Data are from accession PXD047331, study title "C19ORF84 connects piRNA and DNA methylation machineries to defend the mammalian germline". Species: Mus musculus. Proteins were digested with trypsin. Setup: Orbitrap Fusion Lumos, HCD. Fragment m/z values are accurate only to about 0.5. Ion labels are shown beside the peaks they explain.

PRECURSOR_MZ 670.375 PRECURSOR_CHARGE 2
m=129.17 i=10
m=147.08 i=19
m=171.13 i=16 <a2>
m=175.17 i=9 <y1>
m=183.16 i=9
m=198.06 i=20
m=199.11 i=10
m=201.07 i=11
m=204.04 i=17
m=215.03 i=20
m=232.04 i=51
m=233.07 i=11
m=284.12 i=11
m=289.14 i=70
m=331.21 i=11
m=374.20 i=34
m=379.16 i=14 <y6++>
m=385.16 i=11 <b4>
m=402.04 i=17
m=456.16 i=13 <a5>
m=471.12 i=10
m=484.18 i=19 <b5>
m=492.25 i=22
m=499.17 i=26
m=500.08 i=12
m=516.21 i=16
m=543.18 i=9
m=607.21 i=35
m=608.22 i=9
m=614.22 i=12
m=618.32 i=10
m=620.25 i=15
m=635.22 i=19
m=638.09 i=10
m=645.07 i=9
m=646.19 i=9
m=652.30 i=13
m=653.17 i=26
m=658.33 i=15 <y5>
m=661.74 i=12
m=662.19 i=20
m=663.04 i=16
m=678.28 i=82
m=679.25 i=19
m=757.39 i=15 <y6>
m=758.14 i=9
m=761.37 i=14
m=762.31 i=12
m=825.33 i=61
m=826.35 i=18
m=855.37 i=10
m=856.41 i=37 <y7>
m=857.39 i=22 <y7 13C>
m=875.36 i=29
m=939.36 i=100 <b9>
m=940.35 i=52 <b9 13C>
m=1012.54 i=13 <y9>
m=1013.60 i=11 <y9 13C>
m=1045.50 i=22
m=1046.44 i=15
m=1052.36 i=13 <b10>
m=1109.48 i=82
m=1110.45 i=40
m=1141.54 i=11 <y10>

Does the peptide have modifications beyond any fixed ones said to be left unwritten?
Yes, carbamidomethylation on C8.

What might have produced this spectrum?
1. TPEGVVVC[Carbamidomethyl]PILR, 99%

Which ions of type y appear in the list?
y1, y5, y6, y7, y9 and y10.